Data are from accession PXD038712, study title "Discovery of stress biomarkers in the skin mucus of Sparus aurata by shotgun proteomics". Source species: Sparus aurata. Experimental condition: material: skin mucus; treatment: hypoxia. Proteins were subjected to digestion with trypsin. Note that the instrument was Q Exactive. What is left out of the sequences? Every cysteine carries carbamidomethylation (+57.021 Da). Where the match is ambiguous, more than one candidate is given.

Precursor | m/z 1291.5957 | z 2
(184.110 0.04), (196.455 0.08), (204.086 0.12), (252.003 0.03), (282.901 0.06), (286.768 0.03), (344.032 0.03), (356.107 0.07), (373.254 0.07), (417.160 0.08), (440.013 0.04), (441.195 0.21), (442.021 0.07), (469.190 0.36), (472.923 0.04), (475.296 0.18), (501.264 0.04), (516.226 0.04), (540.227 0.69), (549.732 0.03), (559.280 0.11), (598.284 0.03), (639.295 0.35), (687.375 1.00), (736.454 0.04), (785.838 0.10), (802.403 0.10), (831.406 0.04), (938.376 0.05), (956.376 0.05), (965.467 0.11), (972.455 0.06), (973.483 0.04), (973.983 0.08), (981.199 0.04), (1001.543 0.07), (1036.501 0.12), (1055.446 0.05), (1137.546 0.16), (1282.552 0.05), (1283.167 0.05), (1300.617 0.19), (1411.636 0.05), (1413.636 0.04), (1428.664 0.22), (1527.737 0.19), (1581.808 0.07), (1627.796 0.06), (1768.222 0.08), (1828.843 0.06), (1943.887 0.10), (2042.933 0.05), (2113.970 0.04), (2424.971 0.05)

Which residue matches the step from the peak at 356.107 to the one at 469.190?
The gap is 113.083, which matches leucine or isoleucine (L/I), residue mass 113.084.

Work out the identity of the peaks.
b_3 (356.107) | int. VDSD (417.160) | a_4 (441.195) | b_4 (469.190) | y_4 (475.296) | b_5 (540.227) | b_6 (639.295) | y_6 (687.375) | y_7 (802.403) | b_9-18 (938.376) | b_9 (956.376) | y_8 (965.467) | y_17^2+ (972.455) | y_9 (1036.501) | b_10 (1055.446) | y_10 (1137.546) | y_11 (1300.617) | y_12-17 (1411.636) | y_12 (1428.664) | y_13 (1527.737) | y_17 (1943.887)

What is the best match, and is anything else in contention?
[Gln->pyro-Glu]-QEDLAVDSDVVQYTAYDPDTARK [near certain]